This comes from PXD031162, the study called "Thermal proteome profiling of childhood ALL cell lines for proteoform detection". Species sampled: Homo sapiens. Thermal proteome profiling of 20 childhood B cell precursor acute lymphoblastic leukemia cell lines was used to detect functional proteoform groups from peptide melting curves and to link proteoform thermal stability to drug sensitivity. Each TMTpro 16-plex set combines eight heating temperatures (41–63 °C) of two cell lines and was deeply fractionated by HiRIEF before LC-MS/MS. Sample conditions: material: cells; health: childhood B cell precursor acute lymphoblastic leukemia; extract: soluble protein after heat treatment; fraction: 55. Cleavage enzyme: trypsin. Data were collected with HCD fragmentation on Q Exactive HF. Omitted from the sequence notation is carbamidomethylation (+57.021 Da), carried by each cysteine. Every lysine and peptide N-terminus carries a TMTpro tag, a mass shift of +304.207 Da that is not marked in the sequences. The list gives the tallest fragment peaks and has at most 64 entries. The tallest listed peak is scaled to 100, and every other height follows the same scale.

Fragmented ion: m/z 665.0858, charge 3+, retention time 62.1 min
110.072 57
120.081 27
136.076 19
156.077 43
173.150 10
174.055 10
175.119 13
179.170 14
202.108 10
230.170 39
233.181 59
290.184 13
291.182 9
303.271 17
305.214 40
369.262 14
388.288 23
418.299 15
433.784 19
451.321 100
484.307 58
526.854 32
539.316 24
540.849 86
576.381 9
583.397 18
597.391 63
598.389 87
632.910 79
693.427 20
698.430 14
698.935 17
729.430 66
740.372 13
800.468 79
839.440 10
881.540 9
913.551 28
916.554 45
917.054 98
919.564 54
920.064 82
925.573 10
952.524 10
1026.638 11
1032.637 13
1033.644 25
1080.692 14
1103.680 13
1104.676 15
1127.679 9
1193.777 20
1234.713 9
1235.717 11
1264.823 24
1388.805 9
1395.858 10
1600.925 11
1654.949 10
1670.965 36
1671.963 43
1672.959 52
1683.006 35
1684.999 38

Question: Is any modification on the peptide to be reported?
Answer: Modifications to report: none.

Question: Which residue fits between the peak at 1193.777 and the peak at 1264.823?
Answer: They sit 71.046 apart, and that matches alanine (A) (residue mass 71.037).

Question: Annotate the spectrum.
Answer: 120.081: immonium F, 291.182: y2-NH3²⁺, 305.214: whole tag, 369.262: b1²⁺, 433.784: b2²⁺, 451.321: y1, 484.307: b3²⁺, 540.849: b4²⁺, 597.391: b5²⁺, 598.389: y2, 632.910: b6²⁺, 698.430: b7²⁺, 698.935: b7²⁺+i, 729.430: y3, 800.468: y4, 913.551: y5, 1026.638: y6, 1080.692: b4, 1127.679: y7, 1193.777: b5, 1264.823: b6, 1395.858: b7

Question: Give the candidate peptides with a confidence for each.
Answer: KETLLAMFK
Probability: 99%